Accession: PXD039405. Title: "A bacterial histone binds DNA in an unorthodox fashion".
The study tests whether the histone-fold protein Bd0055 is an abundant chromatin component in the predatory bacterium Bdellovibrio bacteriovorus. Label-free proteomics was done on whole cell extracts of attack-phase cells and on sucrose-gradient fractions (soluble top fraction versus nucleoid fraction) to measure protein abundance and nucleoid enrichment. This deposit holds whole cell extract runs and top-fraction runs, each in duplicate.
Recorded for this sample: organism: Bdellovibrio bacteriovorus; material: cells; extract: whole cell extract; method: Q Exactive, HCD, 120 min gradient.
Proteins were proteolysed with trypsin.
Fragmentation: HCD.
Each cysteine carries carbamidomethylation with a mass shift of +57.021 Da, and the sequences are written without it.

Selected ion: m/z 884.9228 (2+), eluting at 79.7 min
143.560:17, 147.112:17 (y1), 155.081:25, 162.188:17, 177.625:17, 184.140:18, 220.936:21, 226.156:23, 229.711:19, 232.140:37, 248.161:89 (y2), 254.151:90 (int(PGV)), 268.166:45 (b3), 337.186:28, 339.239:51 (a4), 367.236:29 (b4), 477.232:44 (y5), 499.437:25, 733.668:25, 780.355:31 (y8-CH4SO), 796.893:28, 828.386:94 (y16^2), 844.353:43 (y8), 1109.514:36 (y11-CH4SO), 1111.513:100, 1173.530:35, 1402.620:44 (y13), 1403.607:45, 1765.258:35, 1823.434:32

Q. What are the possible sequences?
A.
* LPGVTQTEVGYM[+15.9949]GGDTK (prob. 0.99)

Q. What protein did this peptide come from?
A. Peptide methionine sulfoxide reductase MsrA (msrA, Q6MP12, Bdellovibrio bacteriovorus), residues 56 to 72.

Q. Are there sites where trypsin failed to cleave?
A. None were missed.

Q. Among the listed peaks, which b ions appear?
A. b3 and b4.

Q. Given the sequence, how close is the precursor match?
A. The computed m/z is 884.9247; the error is therefore -2.2 ppm.